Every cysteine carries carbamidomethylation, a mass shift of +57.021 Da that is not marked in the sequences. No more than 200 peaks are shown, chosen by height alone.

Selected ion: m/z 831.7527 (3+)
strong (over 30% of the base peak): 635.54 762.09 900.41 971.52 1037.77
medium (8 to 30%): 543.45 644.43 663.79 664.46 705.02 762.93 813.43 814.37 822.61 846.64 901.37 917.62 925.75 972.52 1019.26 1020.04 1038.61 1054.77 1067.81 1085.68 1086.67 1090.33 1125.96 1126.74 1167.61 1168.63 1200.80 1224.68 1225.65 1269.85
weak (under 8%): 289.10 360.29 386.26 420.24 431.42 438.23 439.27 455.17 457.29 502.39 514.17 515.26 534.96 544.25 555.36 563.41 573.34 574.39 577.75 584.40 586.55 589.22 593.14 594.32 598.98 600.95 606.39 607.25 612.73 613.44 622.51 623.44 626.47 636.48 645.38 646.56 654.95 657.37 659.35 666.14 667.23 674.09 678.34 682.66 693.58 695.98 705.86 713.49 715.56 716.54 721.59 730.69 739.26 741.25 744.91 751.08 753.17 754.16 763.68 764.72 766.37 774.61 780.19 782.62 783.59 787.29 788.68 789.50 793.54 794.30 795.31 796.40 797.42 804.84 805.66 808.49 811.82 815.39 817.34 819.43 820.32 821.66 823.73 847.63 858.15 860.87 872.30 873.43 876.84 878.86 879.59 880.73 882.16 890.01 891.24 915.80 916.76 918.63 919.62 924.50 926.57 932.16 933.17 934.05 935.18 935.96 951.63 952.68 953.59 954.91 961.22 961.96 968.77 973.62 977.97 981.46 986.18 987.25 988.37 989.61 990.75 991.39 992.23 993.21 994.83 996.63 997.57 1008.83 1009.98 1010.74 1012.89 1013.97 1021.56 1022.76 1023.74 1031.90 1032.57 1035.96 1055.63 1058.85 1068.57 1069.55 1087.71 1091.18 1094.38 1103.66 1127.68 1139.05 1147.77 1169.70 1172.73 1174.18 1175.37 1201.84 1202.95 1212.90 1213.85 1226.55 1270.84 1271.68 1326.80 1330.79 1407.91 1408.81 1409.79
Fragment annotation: 360.29: y4; 386.26: b5; 457.29: b6; 502.39: y6; 543.45: y13^2; 573.34: y7; 574.39: y7 13C; 635.54: y15^2; 644.43: y8; 645.38: y8 13C; 663.79: y16^2; 705.02: b16^2; 715.56: y9; 762.09: y18^2; 846.64: y10; 847.63: y10 13C; 917.62: y11; 918.63: y11 13C; 925.75: b21^2; 971.52: b11; 972.52: b11 13C; 1019.26: y23^2; 1054.77: y24^2; 1067.81: b25^2; 1085.68: y13; 1086.67: y13 13C; 1090.33: y25^2; 1125.96: y26^2; 1167.61: b13; 1168.63: b13 13C; 1224.68: b14; 1225.65: b14 13C; 1269.85: y15; 1270.84: y15 13C; 1326.80: y16
ID: N[Deamidated]GAAAAGDKDVPVGPSPAAMAAAAAAAAK (confidence 0.85)
Modified residues: deamidation on N1; Molecular formula: C105H173N31O37S; Mass error: +1.3 ppm; Bond coverage: 15 of 28; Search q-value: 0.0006; From protein: Uncharacterized protein (CHLRE_17g712300v5, A0A2K3CPR2); Location: 953-981; Order not fixed by the main ion series: N1-A3, G7-V11, P12-V13, P15-S16, P17-A18, A26-K29

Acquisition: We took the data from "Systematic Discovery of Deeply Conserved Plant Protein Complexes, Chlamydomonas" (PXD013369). The sample under study is from Chlamydomonas reinhardtii. Sample details: run type: fraction series; strain: UTEX 2337 (cell wall-less); material: whole cells; extract: nuclear extract (CelLytic PN kit); method: size exclusion fractionation (BioSep-SEC-s4000), Orbitrap Fusion; fraction: 27. Protease used: trypsin. MS2 resolution: low (0.5 m/z tolerance).